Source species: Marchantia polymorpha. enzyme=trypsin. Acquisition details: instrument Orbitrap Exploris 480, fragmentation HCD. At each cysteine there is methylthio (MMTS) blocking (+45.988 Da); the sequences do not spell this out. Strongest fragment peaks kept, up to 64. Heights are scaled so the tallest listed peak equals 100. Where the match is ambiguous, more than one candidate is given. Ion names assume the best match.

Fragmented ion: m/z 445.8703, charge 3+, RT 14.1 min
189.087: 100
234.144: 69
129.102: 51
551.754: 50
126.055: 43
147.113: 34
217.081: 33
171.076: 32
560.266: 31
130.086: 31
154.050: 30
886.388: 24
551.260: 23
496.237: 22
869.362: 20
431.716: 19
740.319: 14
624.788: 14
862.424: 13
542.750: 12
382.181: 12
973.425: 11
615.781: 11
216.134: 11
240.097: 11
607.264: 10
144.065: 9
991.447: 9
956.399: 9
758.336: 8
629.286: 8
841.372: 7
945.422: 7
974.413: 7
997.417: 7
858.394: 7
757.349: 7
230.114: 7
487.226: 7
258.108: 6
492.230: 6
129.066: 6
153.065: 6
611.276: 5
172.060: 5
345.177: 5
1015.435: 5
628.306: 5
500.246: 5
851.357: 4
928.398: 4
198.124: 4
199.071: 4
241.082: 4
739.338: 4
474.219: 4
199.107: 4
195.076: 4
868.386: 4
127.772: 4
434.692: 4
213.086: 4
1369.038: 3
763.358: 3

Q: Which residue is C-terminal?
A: Lysine, written K.

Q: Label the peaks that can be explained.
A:
147.113,y1 +K
234.144,y2 +S
492.230,y4 +EE
763.358,y6 +RD
382.181,y6++
862.424,y7 +V
431.716,y7++
496.237,y8++ +E
560.266,y9++ +Q
624.788,y10++ +E
217.081,b2 +SE
973.425,b8
129.102,y1-H2O
130.086,y1-NH3
216.134,y2-H2O
345.177,y3-H2O
474.219,y4-H2O
551.260,y9-H2O++
551.754,y9-NH3++
615.781,y10-H2O++
199.071,b2-H2O
956.399,b8-NH3
189.087,a2
945.422,a8
230.114,int EQ-CO
240.097,int EQ-H2O
258.108,int EQ
500.246,int EVRD

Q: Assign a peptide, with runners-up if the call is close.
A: {"SEQEVRDEESK": "99%"}

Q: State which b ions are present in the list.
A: b2 and b8.

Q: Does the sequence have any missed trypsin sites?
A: n = 1; after R6.

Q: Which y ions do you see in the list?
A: y1, y2, y4, y6, y7, y8, y9 and y10.